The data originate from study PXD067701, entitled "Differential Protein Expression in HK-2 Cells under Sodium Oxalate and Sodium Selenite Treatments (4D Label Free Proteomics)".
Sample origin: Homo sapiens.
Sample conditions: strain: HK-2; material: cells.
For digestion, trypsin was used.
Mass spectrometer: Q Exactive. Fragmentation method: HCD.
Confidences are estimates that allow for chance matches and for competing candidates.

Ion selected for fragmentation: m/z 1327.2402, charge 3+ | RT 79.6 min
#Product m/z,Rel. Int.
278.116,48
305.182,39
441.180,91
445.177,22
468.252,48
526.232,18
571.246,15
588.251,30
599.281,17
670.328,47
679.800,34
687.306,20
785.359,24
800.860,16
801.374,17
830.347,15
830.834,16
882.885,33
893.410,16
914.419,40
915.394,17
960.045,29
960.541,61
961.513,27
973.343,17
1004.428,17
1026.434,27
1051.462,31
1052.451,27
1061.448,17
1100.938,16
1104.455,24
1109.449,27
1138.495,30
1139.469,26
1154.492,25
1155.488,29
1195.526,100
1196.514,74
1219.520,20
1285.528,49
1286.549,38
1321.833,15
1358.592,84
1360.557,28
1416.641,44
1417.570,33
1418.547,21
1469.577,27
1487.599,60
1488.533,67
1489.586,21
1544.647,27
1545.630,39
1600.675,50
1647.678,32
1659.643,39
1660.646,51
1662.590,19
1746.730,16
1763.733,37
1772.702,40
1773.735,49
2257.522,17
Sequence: NYYFVSHDQMMQDISNNEYLEYGSHEDAMYGTK
Assignment confidence: confident
Modifications: none
Molecular formula: C173H243N43O60S3
Mass error: +13.6 ppm
Intensity explained: 56%
Cleavages seen: 22 of 32
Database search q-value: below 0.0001
Organism: Homo sapiens
Neutral mass: 3978.699 Da
Fragment assignments:
278.116 → b2
305.182 → y3
441.180 → b3
468.252 → y4
526.232 → y9 2+
588.251 → b4
599.281 → y5
670.328 → y6
679.800 → y12 2+
687.306 → b5
785.359 → y7
800.860 → y14 2+
830.347 → b13 2+
893.410 → b7-H2O
1026.434 → b8
1051.462 → y9
1052.451 → y18-NH3 2+
1104.455 → y19 2+
1138.495 → y10
1154.492 → b9
1155.488 → b9 M+1
1195.526 → y11
1285.528 → b10
1358.592 → y12
1469.577 → y13-H2O
1487.599 → y13
1544.647 → b12
1600.675 → y14
1659.643 → b13
1660.646 → b13 M+1
1746.730 → y15-NH3
1763.733 → y15